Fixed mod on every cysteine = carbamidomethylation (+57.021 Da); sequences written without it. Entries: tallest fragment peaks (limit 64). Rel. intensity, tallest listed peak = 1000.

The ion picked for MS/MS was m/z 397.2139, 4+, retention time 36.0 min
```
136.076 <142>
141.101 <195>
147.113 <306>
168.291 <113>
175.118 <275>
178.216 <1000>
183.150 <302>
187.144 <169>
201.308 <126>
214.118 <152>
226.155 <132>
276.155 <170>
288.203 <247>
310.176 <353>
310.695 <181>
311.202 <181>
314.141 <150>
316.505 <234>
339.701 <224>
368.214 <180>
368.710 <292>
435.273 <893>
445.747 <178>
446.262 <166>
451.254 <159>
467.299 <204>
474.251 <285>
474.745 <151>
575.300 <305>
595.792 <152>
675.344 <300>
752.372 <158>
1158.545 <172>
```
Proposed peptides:
* KPIGADSK[+114.0429]EVHYK | 0.90
* K[+114.0429]PIGADSKEVHYK | 0.05
These differ only in where the modification sits.
Mods: a diglycine remnant of ubiquitin on K8
Chemical formula: C70H112N20O22
Monoisotopic mass: 1584.8260 Da
Precursor mass error: +0.3 ppm
Explained intensity: 19%
Species: Homo sapiens
Residues whose order the peaks leave open: K1-P2, I3-G4, D6-K8, E9-H11
Peak annotations, taking the likeliest candidate:
```
136.076 <142> (Y immonium)
141.101 <195> (?)
147.113 <306> (y1+)
168.291 <113> (?)
175.118 <275> (?)
178.216 <1000> (?)
183.150 <302> (?)
187.144 <169> (?)
201.308 <126> (?)
214.118 <152> (?)
226.155 <132> (b2+)
276.155 <170> (?)
288.203 <247> (?)
310.176 <353> (y2+)
310.695 <181> (?)
311.202 <181> (?)
314.141 <150> (?)
316.505 <234> (?)
339.701 <224> (?)
368.214 <180> (?)
368.710 <292> (?)
435.273 <893> (?)
445.747 <178> (?)
446.262 <166> (?)
451.254 <159> (?)
467.299 <204> (b5+)
474.251 <285> (?)
474.745 <151> (?)
575.300 <305> (?)
595.792 <152> (y9++)
675.344 <300> (y5+)
752.372 <158> (?)
1158.545 <172> (?)
```

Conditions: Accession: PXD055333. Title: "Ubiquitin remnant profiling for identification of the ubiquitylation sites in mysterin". The sample derives from Homo sapiens. The protease used was trypsin. Setup: Orbitrap Fusion Lumos, HCD.